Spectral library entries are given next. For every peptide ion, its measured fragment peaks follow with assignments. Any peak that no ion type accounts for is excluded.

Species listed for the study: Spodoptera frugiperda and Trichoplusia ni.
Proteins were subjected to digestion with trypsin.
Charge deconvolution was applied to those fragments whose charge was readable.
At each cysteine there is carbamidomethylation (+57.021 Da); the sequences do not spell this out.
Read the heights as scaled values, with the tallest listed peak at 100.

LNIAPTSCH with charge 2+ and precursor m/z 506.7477
#1 (110.072,20) (imm. H)
#2 (156.077,35) (y1)
#3 (200.139,18) (a2)
#4 (211.108,18) (b2-NH3)
#5 (228.134,100) (b2)
#6 (248.070,8) (internal SC)
#7 (316.107,16) (y2)
#8 (341.218,20) (b3)
#9 (403.139,18) (y3)
#10 (446.170,8) (internal PTSC)
#11 (504.186,10) (y4)
#12 (583.227,8) (y5-H2O)
#13 (601.239,53) (y5)
#14 (672.273,15) (y6)
#15 (785.364,10) (y7)
Certainty: near certain, 99%

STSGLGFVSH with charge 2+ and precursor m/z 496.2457
#1 (110.072,72) (imm. H)
#2 (120.081,50) (imm. F)
#3 (156.077,100) (y1)
#4 (161.092,60) (a2)
#5 (171.076,45) (b2-H2O)
#6 (189.087,43) (b2)
#7 (225.098,34) (y2-H2O)
#8 (243.109,97) (y2)
#9 (258.109,16) (b3-H2O)
#10 (315.130,13) (b4-H2O)
#11 (342.177,25) (y3)
#12 (546.267,45) (y5)
#13 (716.373,13) (y7)
#14 (803.404,21) (y8)
Certainty: near certain, 99%

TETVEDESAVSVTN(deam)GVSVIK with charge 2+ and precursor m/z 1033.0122
#1 (129.102,19) (y1-H2O)
#2 (130.086,10) (y1-NH3)
#3 (147.113,31) (y1)
#4 (173.129,31) (internal TV-CO)
#5 (201.123,35) (internal TV)
#6 (203.103,24) (a2)
#7 (213.087,16) (b2-H2O)
#8 (229.118,10) (internal VE)
#9 (231.097,83) (b2)
#10 (245.077,12) (internal ED)
#11 (260.197,31) (y2)
#12 (312.155,13) (internal ETV-H2O)
#13 (314.135,88) (b3-H2O)
#14 (330.166,12) (internal ETV)
#15 (332.145,63) (b3)
#16 (359.266,9) (y3)
#17 (413.203,38) (b4-H2O)
#18 (431.214,10) (b4)
#19 (445.194,15) (internal TVED)
#20 (446.297,48) (y4)
#21 (602.387,64) (y6)
#22 (657.270,9) (b6-H2O)
#23 (717.418,19) (y7)
#24 (818.462,54) (y8)
#25 (917.533,21) (y9)
#26 (1004.563,100) (y10)
#27 (1103.632,52) (y11)
#28 (1174.669,29) (y12)
#29 (1261.699,34) (y13)
#30 (1390.746,10) (y14)
#31 (1505.759,11) (y15)
#32 (1634.818,10) (y16)
Certainty: near certain, 99%